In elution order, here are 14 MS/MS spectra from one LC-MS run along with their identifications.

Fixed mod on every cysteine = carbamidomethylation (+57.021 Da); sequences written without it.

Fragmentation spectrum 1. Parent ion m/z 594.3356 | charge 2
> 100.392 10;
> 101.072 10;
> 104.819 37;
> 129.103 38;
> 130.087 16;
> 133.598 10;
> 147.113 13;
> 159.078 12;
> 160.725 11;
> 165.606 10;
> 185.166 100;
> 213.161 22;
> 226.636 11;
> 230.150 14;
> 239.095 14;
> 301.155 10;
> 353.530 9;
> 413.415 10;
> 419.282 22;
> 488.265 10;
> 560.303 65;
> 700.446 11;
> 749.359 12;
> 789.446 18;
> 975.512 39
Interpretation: IVGETKPGTSAK (90%)
Formula: C51H90N14O18
Monoisotopic mass: 1186.6558 Da
Share of listed intensity explained: 65%
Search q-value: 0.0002
Species: Bordetella bronchiseptica
Neutral mass: 1186.657 Da
Order not fixed by the main ion series: I1-V2, G3-E4, T5-K6, P7-A11
Assignments:
- 129.10: y1-H2O
- 130.09: y1-NH3
- 147.11: y1
- 159.08: int GT
- 185.17: a2
- 213.16: b2
- 230.15: int TK
- 488.27: y10++
- 560.30: y6
- 789.45: y8
- 975.51: y10

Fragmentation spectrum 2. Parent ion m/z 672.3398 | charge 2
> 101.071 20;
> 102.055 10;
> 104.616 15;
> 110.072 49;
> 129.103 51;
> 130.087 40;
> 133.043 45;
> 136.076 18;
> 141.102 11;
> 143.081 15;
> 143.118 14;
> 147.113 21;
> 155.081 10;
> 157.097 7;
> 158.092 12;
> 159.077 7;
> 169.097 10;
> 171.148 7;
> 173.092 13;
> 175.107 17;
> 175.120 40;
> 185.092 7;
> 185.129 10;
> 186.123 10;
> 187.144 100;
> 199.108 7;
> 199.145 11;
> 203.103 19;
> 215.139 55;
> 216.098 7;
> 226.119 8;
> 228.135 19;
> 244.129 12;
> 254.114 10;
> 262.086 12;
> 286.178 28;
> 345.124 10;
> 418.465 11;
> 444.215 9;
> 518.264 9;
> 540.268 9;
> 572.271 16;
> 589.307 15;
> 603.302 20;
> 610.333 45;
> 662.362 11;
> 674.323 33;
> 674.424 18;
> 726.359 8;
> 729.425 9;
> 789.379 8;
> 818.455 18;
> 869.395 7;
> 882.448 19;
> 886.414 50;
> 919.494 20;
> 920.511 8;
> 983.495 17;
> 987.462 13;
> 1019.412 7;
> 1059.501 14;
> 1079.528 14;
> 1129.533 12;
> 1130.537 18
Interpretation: TLAATPADQYHR (99%)
Formula: C58H90N18O19
Monoisotopic mass: 1342.6630 Da
Share of listed intensity explained: 38%
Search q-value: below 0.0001
Species: Bordetella bronchiseptica
Neutral mass: 1342.665 Da
Order not fixed by the main ion series: T1-L2, A7-D8, Q9-H11
Assignments:
- 101.07: immonium Q
- 110.07: immonium H
- 136.08: immonium Y
- 158.09: y1-NH3
- 175.12: y1
- 187.14: a2
- 215.14: b2
- 226.12: int AAT-H2O
- 244.13: int AAT
- 286.18: b3
- 603.30: y4
- 789.38: y6
- 869.40: y7-NH3
- 886.41: y7
- 987.46: y8
- 1129.53: y10

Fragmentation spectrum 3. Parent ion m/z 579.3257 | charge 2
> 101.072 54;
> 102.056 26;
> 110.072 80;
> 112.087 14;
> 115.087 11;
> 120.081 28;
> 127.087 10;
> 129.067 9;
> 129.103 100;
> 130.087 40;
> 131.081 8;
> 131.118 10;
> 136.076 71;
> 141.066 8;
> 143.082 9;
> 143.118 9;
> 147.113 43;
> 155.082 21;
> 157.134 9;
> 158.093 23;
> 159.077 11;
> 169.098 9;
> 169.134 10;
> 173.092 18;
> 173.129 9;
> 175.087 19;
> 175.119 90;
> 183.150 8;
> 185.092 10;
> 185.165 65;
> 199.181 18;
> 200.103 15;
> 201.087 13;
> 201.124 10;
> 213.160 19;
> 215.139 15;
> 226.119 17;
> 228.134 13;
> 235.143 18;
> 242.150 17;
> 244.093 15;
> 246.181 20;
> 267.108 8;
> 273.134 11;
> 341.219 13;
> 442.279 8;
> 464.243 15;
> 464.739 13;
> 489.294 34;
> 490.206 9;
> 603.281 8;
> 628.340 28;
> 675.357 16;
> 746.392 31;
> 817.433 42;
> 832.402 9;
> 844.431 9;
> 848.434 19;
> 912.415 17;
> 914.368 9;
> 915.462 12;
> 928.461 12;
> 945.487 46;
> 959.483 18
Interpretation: IVQAAADKWR (99%)
Formula: C52H84N16O14
Monoisotopic mass: 1156.6353 Da
Share of listed intensity explained: 34%
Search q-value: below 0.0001
Species: Bordetella bronchiseptica
Neutral mass: 1156.637 Da
Order not fixed by the main ion series: I1-V2, A6-D7, K8-W9
Assignments:
- 101.07: immonium Q
- 112.09: immonium R-NH3
- 158.09: y1-NH3
- 175.12: y1
- 185.17: a2
- 213.16: b2
- 341.22: b3
- 464.24: y8-H2O++
- 464.74: y8-NH3++
- 489.29: y3
- 675.36: y5
- 746.39: y6
- 817.43: y7
- 928.46: y8-NH3
- 945.49: y8

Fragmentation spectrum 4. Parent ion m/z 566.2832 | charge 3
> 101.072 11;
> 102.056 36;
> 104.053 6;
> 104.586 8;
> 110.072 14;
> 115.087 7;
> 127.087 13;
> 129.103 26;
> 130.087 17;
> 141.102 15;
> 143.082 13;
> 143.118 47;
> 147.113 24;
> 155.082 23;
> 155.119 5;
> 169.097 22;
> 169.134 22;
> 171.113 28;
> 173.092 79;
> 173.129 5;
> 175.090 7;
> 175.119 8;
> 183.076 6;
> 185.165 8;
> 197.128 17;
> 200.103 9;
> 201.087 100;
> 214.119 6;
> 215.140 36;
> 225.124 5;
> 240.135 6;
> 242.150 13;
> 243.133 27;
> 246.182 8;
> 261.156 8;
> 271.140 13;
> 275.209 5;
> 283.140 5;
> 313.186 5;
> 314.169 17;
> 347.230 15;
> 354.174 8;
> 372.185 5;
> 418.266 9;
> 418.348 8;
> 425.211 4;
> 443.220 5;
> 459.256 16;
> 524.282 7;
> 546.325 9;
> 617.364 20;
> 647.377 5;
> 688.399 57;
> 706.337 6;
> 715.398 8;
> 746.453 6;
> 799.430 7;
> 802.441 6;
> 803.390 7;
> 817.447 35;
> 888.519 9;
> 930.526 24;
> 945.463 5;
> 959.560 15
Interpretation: APVMTGSHIDTQPTGGK (90%)
Formula: C71H117N21O25S
Monoisotopic mass: 1695.8250 Da
Share of listed intensity explained: 25%
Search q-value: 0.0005
Species: Bordetella bronchiseptica
Neutral mass: 1695.828 Da
Order not fixed by the main ion series: A1-P2, V3-I9, D10-Q12, P13-T14
Assignments:
- 101.07: immonium Q
- 104.05: immonium M
- 110.07: immonium H
- 129.10: y1-H2O
- 130.09: y1-NH3
- 141.10: a2
- 147.11: y1
- 169.10: b2
- 173.09: y4-NH3++
- 261.16: y3
- 459.26: y5
- 706.34: y14-H2O++
- 803.39: y8

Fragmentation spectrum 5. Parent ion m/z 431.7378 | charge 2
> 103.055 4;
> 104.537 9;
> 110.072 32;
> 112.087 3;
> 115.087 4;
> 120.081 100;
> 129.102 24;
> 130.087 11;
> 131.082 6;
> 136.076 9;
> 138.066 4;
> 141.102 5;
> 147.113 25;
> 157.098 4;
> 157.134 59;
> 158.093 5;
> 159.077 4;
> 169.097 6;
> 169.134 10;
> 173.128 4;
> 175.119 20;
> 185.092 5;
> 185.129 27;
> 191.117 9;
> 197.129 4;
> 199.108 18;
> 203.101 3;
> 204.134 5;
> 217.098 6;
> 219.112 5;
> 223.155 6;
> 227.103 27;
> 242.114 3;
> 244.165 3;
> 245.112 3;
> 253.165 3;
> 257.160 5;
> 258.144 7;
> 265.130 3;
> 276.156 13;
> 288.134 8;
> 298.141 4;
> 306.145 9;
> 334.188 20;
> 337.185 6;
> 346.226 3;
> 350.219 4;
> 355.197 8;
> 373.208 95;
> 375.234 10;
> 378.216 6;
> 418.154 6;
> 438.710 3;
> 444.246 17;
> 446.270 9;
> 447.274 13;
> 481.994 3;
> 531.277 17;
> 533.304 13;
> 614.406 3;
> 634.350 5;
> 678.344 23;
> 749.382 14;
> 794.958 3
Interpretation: LAFSAPEK (99%)
Formula: C40H63N9O12
Monoisotopic mass: 861.4596 Da
Share of listed intensity explained: 67%
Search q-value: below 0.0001
Species: Bordetella bronchiseptica
Neutral mass: 861.461 Da
Order not fixed by the main ion series: none
Assignments:
- 120.08: immonium F
- 129.10: y1-H2O
- 130.09: y1-NH3
- 131.08: int SA-CO
- 141.10: int AP-CO
- 147.11: y1
- 157.13: a2
- 159.08: int SA
- 169.10: int AP
- 185.13: b2
- 191.12: int AF-CO
- 199.11: int PE-CO
- 219.11: int AF
- 227.10: int PE
- 258.14: y2-H2O
- 276.16: y2
- 288.13: int AFS-H2O
- 298.14: int APE
- 306.15: int AFS
- 355.20: y3-H2O
- 373.21: y3
- 444.25: y4
- 531.28: y5
- 678.34: y6
- 749.38: y7

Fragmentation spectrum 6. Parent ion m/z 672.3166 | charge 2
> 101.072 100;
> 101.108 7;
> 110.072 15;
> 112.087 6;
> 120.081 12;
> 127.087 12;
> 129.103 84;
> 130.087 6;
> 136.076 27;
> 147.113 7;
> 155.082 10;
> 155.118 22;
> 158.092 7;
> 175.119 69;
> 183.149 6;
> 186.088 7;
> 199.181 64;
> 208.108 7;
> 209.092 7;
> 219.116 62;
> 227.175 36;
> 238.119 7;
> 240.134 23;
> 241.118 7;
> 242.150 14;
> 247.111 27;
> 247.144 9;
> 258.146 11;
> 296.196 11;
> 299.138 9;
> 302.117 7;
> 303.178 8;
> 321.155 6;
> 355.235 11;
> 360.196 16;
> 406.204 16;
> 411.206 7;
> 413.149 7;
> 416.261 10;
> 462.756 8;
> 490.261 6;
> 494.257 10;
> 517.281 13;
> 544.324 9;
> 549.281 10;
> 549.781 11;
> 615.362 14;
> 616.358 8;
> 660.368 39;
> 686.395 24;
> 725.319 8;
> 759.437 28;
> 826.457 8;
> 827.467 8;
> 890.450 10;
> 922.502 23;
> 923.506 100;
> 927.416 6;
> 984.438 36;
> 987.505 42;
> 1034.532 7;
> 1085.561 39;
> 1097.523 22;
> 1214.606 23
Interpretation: M[Oxidation]VIGTTGFDSSGR (99%)
Formula: C55H90N16O21S
Monoisotopic mass: 1342.6187 Da
Share of listed intensity explained: 23%
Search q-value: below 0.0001
Species: Bordetella bronchiseptica
Neutral mass: 1342.619 Da
Order not fixed by the main ion series: M1-V2, G7-D9, S10-G12
Assignments:
- 112.09: immonium R-NH3
- 120.08: immonium F
- 158.09: y1-NH3
- 175.12: y1
- 219.12: a2
- 247.11: b2
- 296.20: b3-CH4SO
- 360.20: b3
- 406.20: y4
- 725.32: y7
- 927.42: y9
- 984.44: y10
- 1097.52: y11
Probable co-eluting peptide: ILQPGM[Oxidation]AAQLQR, 2+, precursor 671.37. Ions: b2 227.18, y2 303.18, b3 355.24, y3 416.26, y4 544.32, y6 686.40, y8 890.45, y9 987.51

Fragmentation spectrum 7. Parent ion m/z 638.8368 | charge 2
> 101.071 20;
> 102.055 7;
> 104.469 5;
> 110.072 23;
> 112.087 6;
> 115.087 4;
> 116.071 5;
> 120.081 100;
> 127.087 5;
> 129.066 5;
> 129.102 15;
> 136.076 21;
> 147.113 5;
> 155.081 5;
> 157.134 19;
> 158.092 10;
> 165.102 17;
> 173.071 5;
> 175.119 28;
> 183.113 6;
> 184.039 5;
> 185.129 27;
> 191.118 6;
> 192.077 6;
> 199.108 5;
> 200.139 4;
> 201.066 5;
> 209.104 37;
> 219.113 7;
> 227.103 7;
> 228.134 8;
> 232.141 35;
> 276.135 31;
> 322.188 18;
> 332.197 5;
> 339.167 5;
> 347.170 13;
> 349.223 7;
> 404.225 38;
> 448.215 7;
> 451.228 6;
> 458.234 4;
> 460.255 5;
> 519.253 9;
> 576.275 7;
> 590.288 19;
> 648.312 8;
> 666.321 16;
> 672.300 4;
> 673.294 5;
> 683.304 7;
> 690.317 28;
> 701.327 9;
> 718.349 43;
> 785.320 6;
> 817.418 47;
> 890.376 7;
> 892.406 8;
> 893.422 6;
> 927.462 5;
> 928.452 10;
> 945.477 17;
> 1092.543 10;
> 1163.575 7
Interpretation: IAFQVQADGATR (99%)
Formula: C55H89N17O18
Monoisotopic mass: 1275.6571 Da
Share of listed intensity explained: 58%
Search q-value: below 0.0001
Species: Bordetella bronchiseptica
Neutral mass: 1275.659 Da
Order not fixed by the main ion series: G9-T11
Assignments:
- 101.07: immonium Q
- 112.09: immonium R-NH3
- 120.08: immonium F
- 129.07: int GA
- 157.13: a2
- 158.09: y1-NH3
- 175.12: y1
- 185.13: b2
- 191.12: int AF-CO
- 200.14: int QV-CO
- 219.11: int AF
- 228.13: int QV
- 276.14: int FQ
- 332.20: b3
- 347.17: int AFQ
- 404.23: y4
- 460.26: b4
- 519.25: y5
- 590.29: y6
- 701.33: y7-NH3
- 718.35: y7
- 817.42: y8
- 927.46: y9-H2O
- 928.45: y9-NH3
- 945.48: y9
- 1092.54: y10
- 1163.58: y11

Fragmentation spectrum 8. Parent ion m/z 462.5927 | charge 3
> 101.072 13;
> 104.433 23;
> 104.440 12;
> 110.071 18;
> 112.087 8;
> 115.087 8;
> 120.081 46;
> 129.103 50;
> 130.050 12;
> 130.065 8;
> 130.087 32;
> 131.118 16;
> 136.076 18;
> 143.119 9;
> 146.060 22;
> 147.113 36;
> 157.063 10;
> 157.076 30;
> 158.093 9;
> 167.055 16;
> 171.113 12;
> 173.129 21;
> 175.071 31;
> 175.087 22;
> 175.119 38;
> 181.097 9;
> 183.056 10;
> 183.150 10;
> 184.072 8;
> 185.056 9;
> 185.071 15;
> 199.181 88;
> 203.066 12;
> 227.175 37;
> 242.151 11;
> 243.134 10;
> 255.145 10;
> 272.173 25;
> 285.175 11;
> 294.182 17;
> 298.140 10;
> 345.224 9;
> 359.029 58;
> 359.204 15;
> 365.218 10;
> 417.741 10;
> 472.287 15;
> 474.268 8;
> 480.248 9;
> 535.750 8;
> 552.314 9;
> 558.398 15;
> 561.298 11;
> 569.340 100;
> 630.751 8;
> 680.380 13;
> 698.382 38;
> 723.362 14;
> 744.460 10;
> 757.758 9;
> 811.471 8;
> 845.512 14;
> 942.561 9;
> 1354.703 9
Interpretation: DSLQPTADKLGLK (90%)
Formula: C60H104N16O21
Monoisotopic mass: 1384.7562 Da
Share of listed intensity explained: 20%
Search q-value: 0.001
Species: Bordetella bronchiseptica
Neutral mass: 1384.756 Da
Order not fixed by the main ion series: D1-S2, L3-Q4, A7-D8, K9-L12
Assignments:
- 101.07: immonium Q
- 129.10: y1-H2O
- 130.09: y1-NH3
- 147.11: y1
- 175.07: a2
- 185.06: b2-H2O
- 203.07: b2
- 298.14: b3-H2O
- 558.40: y5
- 744.46: y7
- 845.51: y8
- 942.56: y9
Probable co-eluting peptide: LLEPLSPR, 2+, precursor 462.78. Ions: y1 175.12, b2 227.18, y2 272.17, y3 359.20, y4 472.29, y5 569.34, y6 698.38, y7 811.47

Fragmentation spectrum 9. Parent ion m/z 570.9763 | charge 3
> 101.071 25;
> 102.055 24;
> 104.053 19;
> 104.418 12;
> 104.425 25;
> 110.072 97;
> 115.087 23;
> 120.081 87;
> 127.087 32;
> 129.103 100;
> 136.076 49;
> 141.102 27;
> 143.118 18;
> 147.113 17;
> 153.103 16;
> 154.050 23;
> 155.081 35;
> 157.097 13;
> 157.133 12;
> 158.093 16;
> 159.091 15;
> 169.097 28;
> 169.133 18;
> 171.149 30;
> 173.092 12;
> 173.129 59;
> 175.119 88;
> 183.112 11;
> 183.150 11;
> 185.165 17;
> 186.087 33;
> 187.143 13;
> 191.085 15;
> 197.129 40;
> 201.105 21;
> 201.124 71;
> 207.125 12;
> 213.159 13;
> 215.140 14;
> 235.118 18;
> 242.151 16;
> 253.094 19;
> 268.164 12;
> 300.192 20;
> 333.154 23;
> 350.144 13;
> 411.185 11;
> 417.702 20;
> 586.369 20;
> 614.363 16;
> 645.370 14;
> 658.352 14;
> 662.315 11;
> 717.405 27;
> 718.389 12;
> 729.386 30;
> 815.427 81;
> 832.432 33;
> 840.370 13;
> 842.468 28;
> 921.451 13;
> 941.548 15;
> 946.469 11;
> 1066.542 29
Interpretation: KGQFLAPHDMLQVAR (90%)
Formula: C76H123N23O20S
Monoisotopic mass: 1709.9035 Da
Share of listed intensity explained: 30%
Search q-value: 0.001
Species: Bordetella bronchiseptica
Neutral mass: 1709.907 Da
Order not fixed by the main ion series: K1-A6, P7-H8, L11-A14
Assignments:
- 101.07: immonium Q
- 104.05: immonium M
- 110.07: immonium H
- 120.08: immonium F
- 158.09: y1-NH3
- 169.10: b2-NH3
- 175.12: y1
- 333.15: int GQF
- 350.14: int PHD
- 586.37: y5
- 645.37: b6
- 717.41: y6
- 832.43: y7
- 1066.54: y9

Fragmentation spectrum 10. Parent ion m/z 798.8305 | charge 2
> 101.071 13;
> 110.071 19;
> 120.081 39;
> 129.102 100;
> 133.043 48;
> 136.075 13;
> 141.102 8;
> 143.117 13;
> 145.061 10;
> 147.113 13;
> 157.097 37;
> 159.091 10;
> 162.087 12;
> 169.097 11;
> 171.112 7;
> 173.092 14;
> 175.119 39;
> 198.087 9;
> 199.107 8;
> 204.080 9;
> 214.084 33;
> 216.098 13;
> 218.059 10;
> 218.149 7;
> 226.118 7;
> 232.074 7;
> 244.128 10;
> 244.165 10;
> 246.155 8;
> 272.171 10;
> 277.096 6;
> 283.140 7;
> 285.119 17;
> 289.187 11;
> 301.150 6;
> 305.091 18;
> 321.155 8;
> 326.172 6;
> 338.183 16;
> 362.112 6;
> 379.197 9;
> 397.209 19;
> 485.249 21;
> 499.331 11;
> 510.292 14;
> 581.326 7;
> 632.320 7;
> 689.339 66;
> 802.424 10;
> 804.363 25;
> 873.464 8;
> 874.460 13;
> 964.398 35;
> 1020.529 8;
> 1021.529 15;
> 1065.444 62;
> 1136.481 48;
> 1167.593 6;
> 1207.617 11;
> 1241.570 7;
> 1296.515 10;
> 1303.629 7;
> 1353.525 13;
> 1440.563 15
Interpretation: GVSGCATCDGFFYR (99%)
Formula: C68H97N19O22S2
Monoisotopic mass: 1595.6497 Da
Share of listed intensity explained: 63%
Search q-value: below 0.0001
Neutral mass: 1595.646 Da
Order not fixed by the main ion series: G1-V2
Assignments:
- 120.08: immonium F
- 129.10: a2
- 133.04: immonium C(cam)
- 136.08: immonium Y
- 145.06: int SG
- 157.10: b2
- 175.12: y1
- 204.08: int CA-CO
- 218.06: int GC
- 226.12: b3-H2O
- 232.07: int CA
- 244.13: b3
- 283.14: b4-H2O
- 301.15: b4
- 305.09: int SGC
- 321.16: y2-NH3
- 338.18: y2
- 485.25: y3
- 632.32: y4
- 689.34: y5
- 804.36: y6
- 964.40: y7
- 1065.44: y8
- 1136.48: y9
- 1296.52: y10
- 1353.53: y11
- 1440.56: y12
Probable co-eluting peptide: ATSQWFAGMDVKPR, 2+, precursor 797.40. Ions: b2 173.09, y2 272.17, y4 499.33, y7 802.42, y8 873.46, y9 1020.53

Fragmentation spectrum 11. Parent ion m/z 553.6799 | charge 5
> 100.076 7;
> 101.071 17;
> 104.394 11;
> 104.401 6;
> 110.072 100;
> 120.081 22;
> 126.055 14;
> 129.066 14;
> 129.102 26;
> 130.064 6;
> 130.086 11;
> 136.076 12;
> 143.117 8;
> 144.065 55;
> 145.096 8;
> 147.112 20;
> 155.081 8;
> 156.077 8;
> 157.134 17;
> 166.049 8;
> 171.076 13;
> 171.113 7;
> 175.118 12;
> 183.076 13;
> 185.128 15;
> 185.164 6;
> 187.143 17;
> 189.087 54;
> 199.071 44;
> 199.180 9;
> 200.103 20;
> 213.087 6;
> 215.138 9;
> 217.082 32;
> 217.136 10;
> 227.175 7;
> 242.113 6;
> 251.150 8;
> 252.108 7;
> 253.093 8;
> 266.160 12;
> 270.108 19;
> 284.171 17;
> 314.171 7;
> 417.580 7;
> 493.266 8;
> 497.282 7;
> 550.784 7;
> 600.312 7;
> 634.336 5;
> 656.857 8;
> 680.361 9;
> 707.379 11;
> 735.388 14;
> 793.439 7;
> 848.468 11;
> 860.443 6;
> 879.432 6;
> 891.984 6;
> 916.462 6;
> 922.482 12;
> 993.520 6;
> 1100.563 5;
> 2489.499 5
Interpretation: DTAQTDVNHAGAGLTLVDHLTHNVHK (99%)
Formula: C117H186N38O40
Monoisotopic mass: 2763.3689 Da
Share of listed intensity explained: 61%
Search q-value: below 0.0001
Species: Bordetella bronchiseptica
Neutral mass: 2763.363 Da
Order not fixed by the main ion series: D1-T2, A3-H9, A10-L14, N23-V24
Assignments:
- 101.07: immonium Q
- 110.07: immonium H
- 129.07: int AG
- 129.10: y1-H2O
- 130.09: y1-NH3
- 143.12: int GL-CO
- 147.11: y1
- 171.11: int GL
- 187.14: int LT-CO
- 189.09: a2
- 199.07: b2-H2O
- 200.10: int AQ
- 215.14: int LT
- 217.08: b2
- 251.15: int HL
- 252.11: int NH
- 253.09: int DH
- 266.16: y2-H2O
- 270.11: b3-H2O
- 284.17: y2
- 493.27: y8++
- 497.28: y4
- 550.78: y9++
- 600.31: y10++
- 634.34: y5
- 656.86: y11++
- 707.38: y12++
- 735.39: y6
- 848.47: y7
- 891.98: y17++
- 1100.56: y9

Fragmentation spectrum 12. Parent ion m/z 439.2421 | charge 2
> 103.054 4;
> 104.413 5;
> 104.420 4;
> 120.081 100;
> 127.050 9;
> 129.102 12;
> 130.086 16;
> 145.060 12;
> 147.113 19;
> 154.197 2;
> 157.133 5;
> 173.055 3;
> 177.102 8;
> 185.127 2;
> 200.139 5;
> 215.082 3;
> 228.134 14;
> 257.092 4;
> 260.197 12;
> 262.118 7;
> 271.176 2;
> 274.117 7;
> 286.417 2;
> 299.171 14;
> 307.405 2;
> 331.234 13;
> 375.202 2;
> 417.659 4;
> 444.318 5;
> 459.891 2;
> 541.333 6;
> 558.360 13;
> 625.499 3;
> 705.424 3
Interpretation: DGFNLAIK (99%)
Formula: C40H64N10O12
Monoisotopic mass: 876.4705 Da
Share of listed intensity explained: 81%
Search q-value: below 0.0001
Species: Bordetella bronchiseptica
Neutral mass: 876.470 Da
Order not fixed by the main ion series: D1-G2
Assignments:
- 120.08: immonium F
- 129.10: y1-H2O
- 130.09: y1-NH3
- 145.06: a2
- 147.11: y1
- 157.13: int LA-CO
- 173.06: b2
- 185.13: int LA
- 200.14: int NL-CO
- 228.13: int NL
- 260.20: y2
- 262.12: int FN
- 299.17: int NLA
- 331.23: y3
- 375.20: int FNL
- 444.32: y4
- 541.33: y5-NH3
- 558.36: y5
- 705.42: y6

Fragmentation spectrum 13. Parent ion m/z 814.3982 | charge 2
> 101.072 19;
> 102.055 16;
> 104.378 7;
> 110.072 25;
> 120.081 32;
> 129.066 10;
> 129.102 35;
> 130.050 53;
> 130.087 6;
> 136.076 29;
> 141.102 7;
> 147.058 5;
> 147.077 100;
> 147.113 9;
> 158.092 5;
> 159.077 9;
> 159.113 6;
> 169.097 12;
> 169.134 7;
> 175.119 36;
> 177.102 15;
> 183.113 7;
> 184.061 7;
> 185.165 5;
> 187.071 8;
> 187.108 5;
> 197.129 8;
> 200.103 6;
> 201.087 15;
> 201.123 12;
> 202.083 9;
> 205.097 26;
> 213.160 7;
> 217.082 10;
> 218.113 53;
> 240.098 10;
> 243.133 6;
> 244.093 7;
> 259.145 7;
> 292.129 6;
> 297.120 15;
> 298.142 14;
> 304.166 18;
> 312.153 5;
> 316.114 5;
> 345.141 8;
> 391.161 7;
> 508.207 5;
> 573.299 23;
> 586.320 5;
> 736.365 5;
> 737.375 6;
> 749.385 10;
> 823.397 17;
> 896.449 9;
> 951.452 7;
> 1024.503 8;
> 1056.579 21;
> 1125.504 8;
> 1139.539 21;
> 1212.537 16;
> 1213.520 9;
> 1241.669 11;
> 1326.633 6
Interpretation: KISEQYFGADLSAAQ (99%)
Formula: C72H110N18O25
Monoisotopic mass: 1626.7890 Da
Share of listed intensity explained: 45%
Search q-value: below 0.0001
Species: Bordetella bronchiseptica
Neutral mass: 1626.782 Da
Order not fixed by the main ion series: K1-Q5, G8-A9, L11-A13
Assignments:
- 101.07: immonium Q
- 102.06: immonium E
- 120.08: immonium F
- 129.07: y1-H2O
- 130.05: y1-NH3
- 136.08: immonium Y
- 147.08: y1
- 200.10: y2-H2O
- 201.09: y2-NH3
- 218.11: y2
- 244.09: int GAD
- 345.14: int SEQ
- 391.16: int FGAD
- 508.21: int SEQY
- 586.32: b5
- 749.39: b6
- 896.45: b7
- 1024.50: b9
- 1139.54: b10

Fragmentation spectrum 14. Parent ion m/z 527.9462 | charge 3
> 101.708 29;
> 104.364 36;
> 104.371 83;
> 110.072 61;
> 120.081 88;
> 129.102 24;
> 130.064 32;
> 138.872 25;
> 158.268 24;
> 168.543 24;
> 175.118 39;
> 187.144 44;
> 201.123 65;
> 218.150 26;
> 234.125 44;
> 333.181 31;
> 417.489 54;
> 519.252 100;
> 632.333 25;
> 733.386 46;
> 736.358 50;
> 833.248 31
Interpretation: EHGIDALITLGEASR (90%)
Formula: C67H112N20O24
Monoisotopic mass: 1580.8158 Da
Share of listed intensity explained: 33%
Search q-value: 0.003
Species: Bordetella bronchiseptica
Neutral mass: 1580.817 Da
Order not fixed by the main ion series: E1-L7, G11-S14
Assignments:
- 110.07: immonium H
- 175.12: y1
- 519.25: y5
- 632.33: y6
- 733.39: y7
- 736.36: b7

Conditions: Species of origin: Bordetella bronchiseptica. Sample details: material: cells; medium: Stainer-Scholte medium. Cleaved with trypsin. Tandem mass spectra were obtained on Q Exactive.